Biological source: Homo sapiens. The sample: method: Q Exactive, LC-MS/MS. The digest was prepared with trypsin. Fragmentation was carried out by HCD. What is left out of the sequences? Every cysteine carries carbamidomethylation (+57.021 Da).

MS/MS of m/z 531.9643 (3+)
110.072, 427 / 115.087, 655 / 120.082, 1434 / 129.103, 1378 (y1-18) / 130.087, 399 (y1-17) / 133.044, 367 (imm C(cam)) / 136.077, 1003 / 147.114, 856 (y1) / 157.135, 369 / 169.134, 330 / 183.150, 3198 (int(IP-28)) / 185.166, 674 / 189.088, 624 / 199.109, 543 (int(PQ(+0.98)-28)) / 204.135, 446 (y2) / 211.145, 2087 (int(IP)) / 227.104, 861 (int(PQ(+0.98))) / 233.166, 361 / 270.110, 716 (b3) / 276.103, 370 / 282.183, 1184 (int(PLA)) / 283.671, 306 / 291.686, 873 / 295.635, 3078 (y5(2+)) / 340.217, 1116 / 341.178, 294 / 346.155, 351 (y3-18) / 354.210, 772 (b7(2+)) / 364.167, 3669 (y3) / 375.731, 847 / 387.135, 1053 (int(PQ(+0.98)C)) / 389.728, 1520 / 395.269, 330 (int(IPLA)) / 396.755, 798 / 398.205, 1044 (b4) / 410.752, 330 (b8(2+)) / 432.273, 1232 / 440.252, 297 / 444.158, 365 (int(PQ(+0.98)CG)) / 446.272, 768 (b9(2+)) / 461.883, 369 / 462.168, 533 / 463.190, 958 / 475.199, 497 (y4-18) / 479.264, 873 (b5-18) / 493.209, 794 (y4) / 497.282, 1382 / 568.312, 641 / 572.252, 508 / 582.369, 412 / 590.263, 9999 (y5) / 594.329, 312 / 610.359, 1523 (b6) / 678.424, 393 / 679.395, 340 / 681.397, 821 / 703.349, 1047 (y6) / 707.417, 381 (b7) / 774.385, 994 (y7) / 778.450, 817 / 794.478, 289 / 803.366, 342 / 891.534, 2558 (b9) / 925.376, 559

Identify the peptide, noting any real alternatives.
1) PGDKVIPLAIPQ(+0.98)CGK (0.99)

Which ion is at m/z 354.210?
That peak, m/z 354.210, is b7(2+): the first 7 residues (PGDKVIP), charge 2+.